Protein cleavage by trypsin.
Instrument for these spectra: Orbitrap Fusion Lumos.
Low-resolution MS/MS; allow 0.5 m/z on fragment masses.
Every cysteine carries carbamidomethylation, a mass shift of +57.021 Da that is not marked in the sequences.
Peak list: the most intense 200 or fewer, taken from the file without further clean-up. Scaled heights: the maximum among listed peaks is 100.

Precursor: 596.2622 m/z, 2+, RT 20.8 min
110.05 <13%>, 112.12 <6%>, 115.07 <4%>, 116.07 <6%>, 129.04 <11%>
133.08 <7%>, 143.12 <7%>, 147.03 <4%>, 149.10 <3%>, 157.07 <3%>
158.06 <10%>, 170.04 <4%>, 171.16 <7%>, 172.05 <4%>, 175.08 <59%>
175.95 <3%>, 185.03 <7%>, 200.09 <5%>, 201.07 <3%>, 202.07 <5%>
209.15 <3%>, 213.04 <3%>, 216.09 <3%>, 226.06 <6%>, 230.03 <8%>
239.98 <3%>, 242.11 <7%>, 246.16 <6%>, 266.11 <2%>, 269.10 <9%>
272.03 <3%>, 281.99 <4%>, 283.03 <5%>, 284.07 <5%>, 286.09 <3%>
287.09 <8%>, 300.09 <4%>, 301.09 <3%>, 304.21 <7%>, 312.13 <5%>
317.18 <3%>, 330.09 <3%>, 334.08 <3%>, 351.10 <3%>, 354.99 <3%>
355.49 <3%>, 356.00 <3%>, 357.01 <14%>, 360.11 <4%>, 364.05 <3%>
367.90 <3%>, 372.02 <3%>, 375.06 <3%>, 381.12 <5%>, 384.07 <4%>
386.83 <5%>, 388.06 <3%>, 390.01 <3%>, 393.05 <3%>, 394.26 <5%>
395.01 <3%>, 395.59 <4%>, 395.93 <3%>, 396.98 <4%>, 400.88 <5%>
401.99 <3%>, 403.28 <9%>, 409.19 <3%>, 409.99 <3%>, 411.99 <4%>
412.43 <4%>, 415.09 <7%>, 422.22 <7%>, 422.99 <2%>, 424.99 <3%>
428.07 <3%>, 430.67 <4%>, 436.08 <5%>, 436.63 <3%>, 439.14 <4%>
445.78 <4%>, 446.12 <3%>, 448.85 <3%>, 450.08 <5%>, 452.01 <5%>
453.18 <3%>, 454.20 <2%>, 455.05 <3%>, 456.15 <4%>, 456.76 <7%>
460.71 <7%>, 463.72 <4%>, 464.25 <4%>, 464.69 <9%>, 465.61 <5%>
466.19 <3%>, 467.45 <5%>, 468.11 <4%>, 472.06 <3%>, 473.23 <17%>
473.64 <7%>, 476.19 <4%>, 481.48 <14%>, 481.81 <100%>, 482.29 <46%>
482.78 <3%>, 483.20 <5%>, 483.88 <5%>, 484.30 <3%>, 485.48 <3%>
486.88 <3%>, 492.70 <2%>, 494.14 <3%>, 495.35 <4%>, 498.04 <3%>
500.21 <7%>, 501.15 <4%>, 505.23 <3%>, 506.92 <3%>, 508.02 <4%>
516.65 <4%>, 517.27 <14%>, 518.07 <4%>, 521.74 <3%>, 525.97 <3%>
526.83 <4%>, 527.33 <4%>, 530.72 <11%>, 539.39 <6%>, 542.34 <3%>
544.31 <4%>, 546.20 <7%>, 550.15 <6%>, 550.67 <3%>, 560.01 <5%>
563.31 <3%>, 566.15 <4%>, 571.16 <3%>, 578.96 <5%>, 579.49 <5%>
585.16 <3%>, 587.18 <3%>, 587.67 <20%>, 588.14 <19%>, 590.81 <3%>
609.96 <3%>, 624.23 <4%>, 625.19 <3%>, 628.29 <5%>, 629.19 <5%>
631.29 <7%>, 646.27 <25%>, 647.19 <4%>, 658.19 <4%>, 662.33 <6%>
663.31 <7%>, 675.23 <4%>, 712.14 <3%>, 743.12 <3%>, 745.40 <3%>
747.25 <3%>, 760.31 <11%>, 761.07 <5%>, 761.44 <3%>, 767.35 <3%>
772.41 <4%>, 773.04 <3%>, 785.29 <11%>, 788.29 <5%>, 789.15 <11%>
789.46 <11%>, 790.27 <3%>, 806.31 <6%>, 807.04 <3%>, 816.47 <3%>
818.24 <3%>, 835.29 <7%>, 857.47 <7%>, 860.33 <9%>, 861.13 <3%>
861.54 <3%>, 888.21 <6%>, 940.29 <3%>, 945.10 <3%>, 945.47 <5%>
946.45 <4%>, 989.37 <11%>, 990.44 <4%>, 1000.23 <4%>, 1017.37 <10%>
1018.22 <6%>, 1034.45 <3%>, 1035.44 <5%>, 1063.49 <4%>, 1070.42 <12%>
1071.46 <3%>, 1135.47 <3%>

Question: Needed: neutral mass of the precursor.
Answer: Subtract 1.00728 from the m/z and multiply the result by 2: 1190.510 Da.

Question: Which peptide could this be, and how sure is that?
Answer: NDCRENVER - very high

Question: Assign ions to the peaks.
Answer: y1-NH3+ 158.06 | y1+ 175.08 | a2+ 202.07 | b2-NH3+ 213.04 | b2+ 230.03 | y2-NH3+ 287.09 | y2+ 304.21 | b3-H2O+ 372.02 | y3+ 403.28 | y7++ 481.81 | y4+ 517.27 | y4+ 13C 518.07 | b4+ 546.20 | y5-H2O+ 628.29 | y5+ 646.27 | b5-NH3+ 658.19 | b5+ 675.23 | y6-NH3+ 785.29 | b6+ 789.15 | a7+ 860.33 | a8+ 989.37 | b8+ 1017.37 | b8+ 13C 1018.22

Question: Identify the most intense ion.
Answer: m/z 481.81 corresponds to y7++, i.e. the last 7 residues (CRENVER), charge 2+.

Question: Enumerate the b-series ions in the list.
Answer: b2, b4, b5, b6 and b8.